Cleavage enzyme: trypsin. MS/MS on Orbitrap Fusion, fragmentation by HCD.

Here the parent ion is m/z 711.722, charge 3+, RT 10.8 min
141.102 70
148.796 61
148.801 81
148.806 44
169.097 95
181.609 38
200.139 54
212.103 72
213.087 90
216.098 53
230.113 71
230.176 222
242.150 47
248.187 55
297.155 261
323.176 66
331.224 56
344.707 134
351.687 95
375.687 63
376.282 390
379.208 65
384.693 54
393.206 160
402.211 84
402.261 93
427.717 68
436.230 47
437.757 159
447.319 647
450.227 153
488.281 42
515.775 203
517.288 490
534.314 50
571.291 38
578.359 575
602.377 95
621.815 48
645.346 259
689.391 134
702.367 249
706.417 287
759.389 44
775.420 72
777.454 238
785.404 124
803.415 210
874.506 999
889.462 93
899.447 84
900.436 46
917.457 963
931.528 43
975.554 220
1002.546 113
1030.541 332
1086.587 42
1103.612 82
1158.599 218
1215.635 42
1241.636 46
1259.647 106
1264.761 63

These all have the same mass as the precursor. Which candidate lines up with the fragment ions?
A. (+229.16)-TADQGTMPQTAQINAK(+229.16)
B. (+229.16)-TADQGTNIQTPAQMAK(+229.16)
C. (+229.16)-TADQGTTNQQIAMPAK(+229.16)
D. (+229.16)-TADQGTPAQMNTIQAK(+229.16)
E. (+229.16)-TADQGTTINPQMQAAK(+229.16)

Selected: B, (+229.16)-TADQGTNIQTPAQMAK(+229.16). Counting the matched b and y ions gives 8 for A, 20 for B, 8 for C, 8 for D and 10 for E.

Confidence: secure, 99%
Fragment annotation:
m/z 141.102: internal PA-CO
m/z 169.097: internal PA
m/z 212.103: internal QT-H2O
m/z 216.098: internal TN
m/z 230.113: internal QT
m/z 242.150: internal IQ
m/z 297.155: internal PAQ
m/z 331.224: b1
m/z 376.282: y1
m/z 402.261: b2
m/z 437.757: y6++
m/z 447.319: y2
m/z 488.281: y7++
m/z 517.288: b3
m/z 578.359: y3
m/z 645.346: b4
m/z 689.391: y4-NH3
m/z 702.367: b5
m/z 706.417: y4
m/z 775.420: a6
m/z 777.454: y5
m/z 785.404: b6-H2O
m/z 803.415: b6
m/z 874.506: y6
m/z 889.462: a7
m/z 899.447: b7-H2O
m/z 900.436: b7-NH3
m/z 917.457: b7
m/z 975.554: y7
m/z 1002.546: a8
m/z 1030.541: b8
m/z 1086.587: y8-NH3
m/z 1103.612: y8
m/z 1158.599: b9
m/z 1241.636: b10-H2O
m/z 1259.647: b10